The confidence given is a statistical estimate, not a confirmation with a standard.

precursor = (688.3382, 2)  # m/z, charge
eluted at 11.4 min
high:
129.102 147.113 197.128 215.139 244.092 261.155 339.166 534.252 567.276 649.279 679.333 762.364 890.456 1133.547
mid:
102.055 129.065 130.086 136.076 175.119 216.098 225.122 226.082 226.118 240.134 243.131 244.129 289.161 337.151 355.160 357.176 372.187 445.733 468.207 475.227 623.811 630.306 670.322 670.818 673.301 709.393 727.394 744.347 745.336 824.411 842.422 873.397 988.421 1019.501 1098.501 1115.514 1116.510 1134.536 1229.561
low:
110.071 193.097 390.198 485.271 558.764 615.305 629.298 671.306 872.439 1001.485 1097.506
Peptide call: EINEKIDGSENK 99%
PTMs: none
Formula: C56H94N16O24
Monoisotopic mass: 1374.6627 Da
Precursor error: -0.6 ppm
Intensity explained: 83%
Protein's organism: Homo sapiens
Stretches of unproven order: G8-S9
Fragment assignments: {"215.139": "a2", "129.102": "y1-18", "679.333": "parent-18^2", "762.364": "y7", "261.155": "y2", "649.279": "y6", "567.276": "y10^2", "534.252": "y5", "890.456": "y8", "1133.547": "y10", "339.166": "b3-18", "244.092": "int(NE)", "147.113": "y1", "243.131": "b2", "1019.501": "y9", "225.122": "b2-18", "357.176": "b3", "102.055": "a1", "244.129": "y2-17", "130.086": "y1-17", "623.811": "y11^2", "1116.510": "y10-17", "842.422": "b7", "709.393": "b6-18", "445.733": "y8^2", "1115.514": "b10", "372.187": "y3-18", "744.347": "y7-18", "824.411": "b7-18", "727.394": "b6", "745.336": "y7-17", "468.207": "b4-18", "226.082": "int(NE-18)", "1229.561": "b11", "1098.501": "b10-17", "216.098": "int(NE-28)", "390.198": "y3", "485.271": "int(INEK)", "1001.485": "y9-18", "1097.506": "b10-18", "558.764": "y10-17^2", "615.305": "y11-17^2", "872.439": "y8-18"}

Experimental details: Derived from Homo sapiens. Sample details: material: ejaculated spermatozoa. Protease used: trypsin. How were the ions fragmented? By HCD.